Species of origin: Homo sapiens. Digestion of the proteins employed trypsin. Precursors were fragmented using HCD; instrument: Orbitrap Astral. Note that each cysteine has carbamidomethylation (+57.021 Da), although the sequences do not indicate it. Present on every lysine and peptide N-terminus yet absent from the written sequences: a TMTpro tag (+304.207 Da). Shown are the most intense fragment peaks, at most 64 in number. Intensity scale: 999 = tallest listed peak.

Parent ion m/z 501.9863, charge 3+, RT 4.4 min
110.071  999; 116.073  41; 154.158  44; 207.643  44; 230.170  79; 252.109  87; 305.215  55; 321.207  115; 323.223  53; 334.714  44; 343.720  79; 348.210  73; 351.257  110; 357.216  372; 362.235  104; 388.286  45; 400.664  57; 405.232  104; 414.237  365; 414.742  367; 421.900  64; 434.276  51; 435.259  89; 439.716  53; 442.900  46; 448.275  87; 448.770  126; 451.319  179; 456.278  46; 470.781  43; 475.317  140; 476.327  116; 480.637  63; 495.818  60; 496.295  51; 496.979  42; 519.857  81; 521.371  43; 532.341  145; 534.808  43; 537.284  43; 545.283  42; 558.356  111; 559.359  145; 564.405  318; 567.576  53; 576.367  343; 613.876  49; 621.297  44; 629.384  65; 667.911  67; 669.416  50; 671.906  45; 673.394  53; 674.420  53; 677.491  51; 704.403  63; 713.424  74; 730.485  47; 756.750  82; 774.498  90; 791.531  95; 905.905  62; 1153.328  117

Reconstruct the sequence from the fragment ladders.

For precursor m/z 501.9863 and charge 3+: neutral mass 1502.937 Da.

y series from the C-terminal end, starting value H2O + H+ (19.018):
y1 451.319: +432.301 = K(+304.21)
y2 564.405: +113.086 = L/I
y3 677.491: +113.086 = L/I
y4 791.531: +114.040 = N
Mass difference, last y ion to MH+: 712.41 = a gap, left open

b ladder as read from the N-terminus, with a proton (1.007) as the base:
b1 362.235: +361.228 = G with the terminal +304.21
b2 475.317: +113.082 = L/I
b3 576.367: +101.050 = T
b4 713.424: +137.057 = H

The matched peptide reads GLTHNLLK and has a calculated mass of 1502.943 Da. These steps cannot tell L from I.

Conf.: 0.99
Fragment assignments:
m/z 451.319: y1
m/z 564.405: y2
m/z 677.491: y3
m/z 791.531: y4
m/z 362.235: b1
m/z 475.317: b2
m/z 576.367: b3
m/z 713.424: b4
m/z 357.216: b4++
m/z 414.237: b5++
m/z 470.781: b6++
m/z 774.498: y4-NH3
m/z 558.356: b3-H2O
m/z 348.210: b4-H2O++
m/z 405.232: b5-H2O++
m/z 252.109: HN internal
m/z 110.071: immonium H
m/z 305.215: tag ion
m/z 414.742: b5++ isotope